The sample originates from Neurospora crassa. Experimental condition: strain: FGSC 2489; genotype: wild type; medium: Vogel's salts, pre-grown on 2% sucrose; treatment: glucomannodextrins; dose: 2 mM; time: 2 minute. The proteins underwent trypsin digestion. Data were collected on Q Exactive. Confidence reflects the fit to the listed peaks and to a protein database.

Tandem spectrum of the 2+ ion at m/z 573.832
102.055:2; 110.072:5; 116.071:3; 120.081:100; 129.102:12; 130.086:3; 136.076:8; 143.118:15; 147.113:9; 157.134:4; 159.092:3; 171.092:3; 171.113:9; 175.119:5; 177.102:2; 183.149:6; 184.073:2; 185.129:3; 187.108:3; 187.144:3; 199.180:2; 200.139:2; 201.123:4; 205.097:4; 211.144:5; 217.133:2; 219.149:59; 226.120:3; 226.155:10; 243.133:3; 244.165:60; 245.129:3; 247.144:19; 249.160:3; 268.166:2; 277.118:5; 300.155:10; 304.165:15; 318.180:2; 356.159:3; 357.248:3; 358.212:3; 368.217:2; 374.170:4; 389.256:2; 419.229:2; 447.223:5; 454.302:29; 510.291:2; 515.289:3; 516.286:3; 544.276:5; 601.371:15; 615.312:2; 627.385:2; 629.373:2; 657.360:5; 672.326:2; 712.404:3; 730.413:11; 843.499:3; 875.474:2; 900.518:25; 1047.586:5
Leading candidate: VFGIEFPLPK
How sure: 99%
Formula: C58H87N11O13 | Share of listed intensity explained: 84% | Cleavages seen: 9 of 9 | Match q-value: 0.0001 | Protein: Aminopeptidase (NCU09228, Q7S394) | Protein's organism: Neurospora crassa
Fragment matches:
y1 147.113
y2 244.165
y3 357.248
y4 454.302
y5 601.371
y6 730.413
y7 843.499
y8 900.518
y9 1047.586
b2 247.144
b3 304.165
y1-H2O 129.102
y1-NH3 130.086
y2-H2O 226.155
y6-H2O 712.404
y9-H2O++ 515.289
a2 219.149
int. GI-CO 143.118
int. GI 171.113
int. FG-CO 177.102
int. PL-CO 183.149
int. FG 205.097
int. PL 211.144
int. FP-CO 217.133
int. IE 243.133
int. FP 245.129
int. EF 277.118
int. GIE 300.155
int. FGI 318.180
int. EFP-H2O 356.159
int. FPL 358.212
int. EFP 374.170
int. FGIE 447.223
E immonium 102.055
F immonium 120.081